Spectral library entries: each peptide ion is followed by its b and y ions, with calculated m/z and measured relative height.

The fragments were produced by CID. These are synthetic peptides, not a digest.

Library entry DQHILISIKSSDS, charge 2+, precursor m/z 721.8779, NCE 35
221.077 (4) [y2]
244.093 (4) [b2]
308.109 (1) [y3]
362.180 (7) [y7++]
381.152 (54) [b3]
395.141 (6) [y4]
404.222 (2) [b7++]
475.264 (10) [y9++]
494.236 (65) [b4]
523.236 (47) [y5]
524.811 (5) [b9++]
568.327 (10) [b10++]
600.335 (61) [y11++]
607.320 (72) [b5]
611.843 (13) [b11++]
636.320 (26) [y6]
664.364 (38) [y12++]
723.352 (1) [y7]
807.436 (14) [b7]
836.436 (56) [y8]
920.520 (16) [b8]
949.520 (100) [y9]
1048.615 (10) [b9]
1062.604 (33) [y10]
1135.647 (3) [b10]
1199.663 (8) [y11]
1222.679 (3) [b11]
1327.722 (1) [y12]

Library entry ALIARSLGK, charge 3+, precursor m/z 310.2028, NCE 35
147.113 (1) [y1]
159.113 (1) [y3++]
185.128 (18) [b2]
202.629 (1) [y4++]
204.134 (1) [y2]
263.179 (1) [b5++]
280.679 (1) [y5++]
298.213 (2) [b3]
316.198 (5) [y6++]
363.237 (1) [b7++]
369.250 (1) [b4]
372.740 (100) [y7++]
404.250 (1) [y4]
429.282 (5) [y8++]
525.351 (1) [b5]
560.352 (1) [y5]
612.383 (1) [b6]
631.389 (1) [y6]

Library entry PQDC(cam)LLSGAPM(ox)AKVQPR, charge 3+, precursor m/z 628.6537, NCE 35
200.619 (1) [y3++]
226.119 (12) [b2]
250.153 (1) [y4++]
272.172 (7) [y2]
314.200 (2) [y5++]
341.146 (17) [b3]
349.719 (2) [y6++]
400.230 (9) [y3]
423.237 (3) [y7++]
471.763 (100) [y8++]
499.299 (22) [y4]
501.176 (8) [b4]
507.282 (4) [y9++]
535.792 (31) [y10++]
579.308 (42) [y11++]
614.260 (17) [b5]
635.850 (26) [y12++]
692.392 (24) [y13++]
693.331 (2) [b13++]
698.431 (16) [y6]
727.344 (16) [b6]
742.865 (3) [b14++]
772.408 (28) [y14++]
806.895 (4) [b15++]
814.376 (6) [b7]
845.466 (5) [y7]
855.421 (3) [b16++]
871.398 (8) [b8]
893.951 (32) [y16++]
942.435 (43) [b9]
942.519 (43) [y8]
1013.556 (1) [y9]
1039.488 (1) [b10]
1070.578 (3) [y10]
1157.609 (4) [y11]
1186.523 (1) [b11]
1257.560 (1) [b12]
1270.694 (1) [y12]
1383.778 (1) [y13]
1385.655 (1) [b13]
1484.724 (1) [b14]
1543.808 (1) [y14]
1709.835 (1) [b16]

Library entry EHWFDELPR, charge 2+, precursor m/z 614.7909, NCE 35
175.119 (2) [y1]
257.653 (1) [y4++]
267.109 (23) [b2]
272.172 (25) [y2]
300.632 (3) [b4++]
315.166 (1) [y5++]
358.145 (2) [b5++]
385.256 (23) [y3]
453.188 (23) [b3]
479.209 (2) [b7++]
481.740 (7) [y7++]
514.298 (31) [y4]
550.270 (18) [y8++]
600.257 (7) [b4]
629.325 (30) [y5]
715.283 (10) [b5]
776.394 (57) [y6]
844.326 (7) [b6]
957.410 (7) [b7]
962.473 (100) [y7]
1054.463 (2) [b8]
1099.532 (3) [y8]

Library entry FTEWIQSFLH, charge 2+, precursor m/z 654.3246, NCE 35
249.123 (15) [b2]
269.161 (4) [y2]
316.164 (3) [y5++]
372.706 (3) [y6++]
378.166 (11) [b3]
416.229 (20) [y3]
465.745 (1) [y7++]
503.261 (69) [y4]
530.267 (14) [y8++]
564.245 (39) [b4]
580.790 (7) [y9++]
631.320 (100) [y5]
677.329 (39) [b5]
744.404 (79) [y6]
805.388 (28) [b6]
892.420 (13) [b7]
930.483 (74) [y7]
1039.488 (4) [b8]
1059.526 (71) [y8]
1152.572 (5) [b9]
1160.573 (4) [y9]

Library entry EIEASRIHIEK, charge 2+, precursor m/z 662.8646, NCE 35
243.134 (5) [b2]
276.155 (18) [y2]
320.195 (1) [y5++]
372.177 (3) [b3]
389.239 (24) [y3]
398.245 (2) [y6++]
400.219 (1) [b7++]
443.214 (1) [b4]
468.749 (38) [b8++]
477.280 (27) [y8++]
525.291 (27) [b9++]
526.298 (22) [y4]
530.246 (2) [b5]
541.801 (26) [y9++]
589.812 (100) [b10++]
598.343 (33) [y10++]
639.382 (12) [y5]
686.347 (13) [b6]
795.484 (4) [y6]
799.431 (30) [b7]
882.516 (13) [y7]
936.490 (66) [b8]
953.553 (18) [y8]
1049.574 (77) [b9]
1082.595 (24) [y9]
1178.616 (27) [b10]
1195.679 (1) [y10]